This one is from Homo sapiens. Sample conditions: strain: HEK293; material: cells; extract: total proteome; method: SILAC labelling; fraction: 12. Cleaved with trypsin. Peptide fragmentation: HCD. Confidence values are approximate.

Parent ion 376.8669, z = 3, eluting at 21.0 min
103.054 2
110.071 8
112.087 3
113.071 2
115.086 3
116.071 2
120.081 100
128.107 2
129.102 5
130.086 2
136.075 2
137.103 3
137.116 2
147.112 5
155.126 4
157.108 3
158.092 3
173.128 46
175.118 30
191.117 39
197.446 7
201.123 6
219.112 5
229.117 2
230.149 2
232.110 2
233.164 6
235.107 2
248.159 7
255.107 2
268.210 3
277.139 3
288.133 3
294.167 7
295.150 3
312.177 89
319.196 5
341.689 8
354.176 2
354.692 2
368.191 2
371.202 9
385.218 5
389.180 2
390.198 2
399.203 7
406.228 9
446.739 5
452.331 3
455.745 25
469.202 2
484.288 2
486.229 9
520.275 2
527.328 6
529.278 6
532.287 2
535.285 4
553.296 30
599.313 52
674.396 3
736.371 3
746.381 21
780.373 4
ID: AFLDRVDHR (near certain, 99%)
Elemental formula: C49H77N17O14
Backbone bonds with an ion: 6 of 8
Protein match: Craniofacial development protein 1 (CFDP1, Q9UEE9)
Protein positions: 276-284
Species: Homo sapiens
Precursor neutral mass: 1127.579 Da
Order not shown by the fragments: R5-D7
Explained peaks: 120.081 F immonium | 312.177 y2 | 191.117 a2 | 175.118 y1 | 455.745 y7++ | 371.202 internal-DRV | 486.229 internal-DRVD | 341.689 y5++ | 110.071 H immonium | 294.167 y2-H2O | 399.203 y6++ | 529.278 y8++ | 201.123 internal-LD-CO | 446.739 y7-H2O++ | 385.218 internal-LDR | 219.112 b2 | 780.373 y6-NH3 | 158.092 y1-NH3 | 157.108 y1-H2O | 295.150 y2-NH3 | 112.087 R-NH3 immonium | 520.275 y8-H2O++ | 229.117 internal-LD | 532.287 internal-FLDR | 390.198 y6-H2O++ | 484.288 internal-LDRV